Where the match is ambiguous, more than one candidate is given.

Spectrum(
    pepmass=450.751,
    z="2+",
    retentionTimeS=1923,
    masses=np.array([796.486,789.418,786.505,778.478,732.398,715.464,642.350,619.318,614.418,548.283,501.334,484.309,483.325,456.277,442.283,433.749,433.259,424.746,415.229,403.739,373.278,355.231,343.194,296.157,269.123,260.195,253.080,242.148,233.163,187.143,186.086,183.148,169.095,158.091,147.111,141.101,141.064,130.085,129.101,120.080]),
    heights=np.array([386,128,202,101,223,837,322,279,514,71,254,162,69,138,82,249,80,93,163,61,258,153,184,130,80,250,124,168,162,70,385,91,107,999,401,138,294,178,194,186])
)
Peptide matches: {"APLAMLER": "almost certain"}
PTMs: none
Monoisotopic mass: 899.4899 Da
Cleavages seen: 4 of 7
Fragment matches: 141.101 is a2, 158.091 is y1-17, 169.095 is b2, 415.229 is y7^2, 548.283 is y4, 619.318 is y5, 732.398 is y6

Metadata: Proteins were cut into peptides with trypsin. Instrument: Orbitrap Exploris 480 (fragmentation by HCD).